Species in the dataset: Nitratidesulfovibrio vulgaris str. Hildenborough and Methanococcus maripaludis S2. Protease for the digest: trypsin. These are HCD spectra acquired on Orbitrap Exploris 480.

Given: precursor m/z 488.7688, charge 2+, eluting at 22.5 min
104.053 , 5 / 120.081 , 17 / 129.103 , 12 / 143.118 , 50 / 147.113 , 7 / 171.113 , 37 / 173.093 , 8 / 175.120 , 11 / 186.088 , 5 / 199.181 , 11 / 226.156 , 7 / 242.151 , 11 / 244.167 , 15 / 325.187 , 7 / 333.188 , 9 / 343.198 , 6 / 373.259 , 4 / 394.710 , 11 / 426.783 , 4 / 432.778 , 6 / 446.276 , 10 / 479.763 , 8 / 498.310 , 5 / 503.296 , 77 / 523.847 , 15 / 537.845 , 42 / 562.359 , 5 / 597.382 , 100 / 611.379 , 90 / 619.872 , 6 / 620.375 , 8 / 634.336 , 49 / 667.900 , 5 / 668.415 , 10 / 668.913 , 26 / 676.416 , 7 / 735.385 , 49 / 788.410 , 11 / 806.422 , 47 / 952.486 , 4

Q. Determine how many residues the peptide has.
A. Its length is 10 residues.

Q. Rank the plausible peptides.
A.
#1 GLATMGLTGR [99%]

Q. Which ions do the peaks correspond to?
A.
m/z 104.053: imm(M)
m/z 143.118: a2
m/z 171.113: b2
m/z 173.093: internal-AT
m/z 175.120: y1
m/z 242.151: b3
m/z 325.187: b4-18
m/z 333.188: y3
m/z 343.198: b4
m/z 394.710: y8-18^2+
m/z 446.276: y4
m/z 479.763: precursor-18^2+
m/z 503.296: y5
m/z 634.336: y6
m/z 735.385: y7
m/z 788.410: y8-18
m/z 806.422: y8

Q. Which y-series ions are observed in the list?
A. y1, y3, y4, y5, y6, y7 and y8.

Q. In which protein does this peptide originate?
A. Phosphoheptose isomerase (gmhA, Q72AV1, Nitratidesulfovibrio vulgaris), residues 140 to 149.

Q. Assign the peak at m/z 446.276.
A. Ion: y4. m/z: 446.276. Corresponds to the last 4 residues (LTGR), charge 1+.